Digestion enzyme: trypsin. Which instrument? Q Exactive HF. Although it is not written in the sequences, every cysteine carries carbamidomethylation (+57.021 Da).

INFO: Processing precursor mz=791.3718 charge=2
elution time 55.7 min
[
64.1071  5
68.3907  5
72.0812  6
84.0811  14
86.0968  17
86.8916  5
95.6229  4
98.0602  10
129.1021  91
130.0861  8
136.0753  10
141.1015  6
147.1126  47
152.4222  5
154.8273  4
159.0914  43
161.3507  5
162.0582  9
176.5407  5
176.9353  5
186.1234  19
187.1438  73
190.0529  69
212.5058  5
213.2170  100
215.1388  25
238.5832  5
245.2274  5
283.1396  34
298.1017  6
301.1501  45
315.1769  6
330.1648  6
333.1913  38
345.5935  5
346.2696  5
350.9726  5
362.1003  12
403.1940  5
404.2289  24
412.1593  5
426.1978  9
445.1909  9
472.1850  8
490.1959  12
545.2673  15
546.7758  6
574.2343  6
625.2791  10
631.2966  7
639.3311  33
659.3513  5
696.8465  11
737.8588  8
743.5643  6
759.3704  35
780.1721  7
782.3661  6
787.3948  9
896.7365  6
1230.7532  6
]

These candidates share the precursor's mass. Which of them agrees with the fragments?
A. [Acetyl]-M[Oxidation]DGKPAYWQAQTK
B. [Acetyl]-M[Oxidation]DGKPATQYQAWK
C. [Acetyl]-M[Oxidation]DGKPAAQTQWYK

B, peptide [Acetyl]-M[Oxidation]DGKPATQYQAWK.

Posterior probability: 99%
Ion assignments: imm K-NH3 84.0811 | y1-H2O 129.1021 | y1-NH3 130.0861 | imm Y 136.0753 | y1 147.1126 | imm W 159.0914 | a1 162.0582 | b1 190.0529 | b3-CH4SO 298.1017 | internal-DGK 301.1501 | y2 333.1913 | b3 362.1003 | y3 404.2289 | b4-CH4SO 426.1978 | b4-H2O 472.1850 | b4 490.1959 | y9(2+) 546.7758 | b11(2+) 625.2791 | y11(2+) 639.3311 | y12(2+) 696.8465 | precursor-CH4SO(2+) 759.3704 | precursor-H2O(2+) 782.3661